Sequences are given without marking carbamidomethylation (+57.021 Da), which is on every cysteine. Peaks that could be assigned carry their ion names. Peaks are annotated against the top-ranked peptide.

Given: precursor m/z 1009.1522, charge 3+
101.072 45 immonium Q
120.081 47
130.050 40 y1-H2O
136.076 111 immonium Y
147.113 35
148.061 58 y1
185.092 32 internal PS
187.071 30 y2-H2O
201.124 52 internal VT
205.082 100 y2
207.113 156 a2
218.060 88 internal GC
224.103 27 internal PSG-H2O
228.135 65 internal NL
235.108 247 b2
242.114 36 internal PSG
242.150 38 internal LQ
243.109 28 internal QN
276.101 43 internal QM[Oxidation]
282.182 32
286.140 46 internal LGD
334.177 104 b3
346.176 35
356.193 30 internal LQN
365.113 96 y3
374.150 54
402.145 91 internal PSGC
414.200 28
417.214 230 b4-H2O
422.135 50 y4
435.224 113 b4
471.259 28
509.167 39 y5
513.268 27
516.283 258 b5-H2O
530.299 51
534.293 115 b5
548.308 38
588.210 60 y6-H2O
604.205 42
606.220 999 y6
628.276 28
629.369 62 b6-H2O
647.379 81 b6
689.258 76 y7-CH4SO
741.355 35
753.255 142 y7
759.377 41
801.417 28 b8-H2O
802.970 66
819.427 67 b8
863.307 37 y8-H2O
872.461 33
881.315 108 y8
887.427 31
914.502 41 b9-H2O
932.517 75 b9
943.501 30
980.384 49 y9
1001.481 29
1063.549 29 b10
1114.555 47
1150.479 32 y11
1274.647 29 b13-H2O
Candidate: AYVTVLGDIMGTALQNLDGLVQM[Oxidation]PSGCGE - 0.99
PTMs: oxidation on M23
Theoretical neutral mass: 3024.4242 Da
Share of listed intensity explained: 85%
Cleavages seen: 18 of 28
Protein match: Alpha-2-macroglobulin-like protein 1 (A2ML1, A8K2U0)
Neutral mass: 3024.435 Da
Residues whose order the peaks leave open: A1-Y2, G7-D8, G11-D18, G19-L20

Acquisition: Sample from Homo sapiens. Fragmentation: HCD.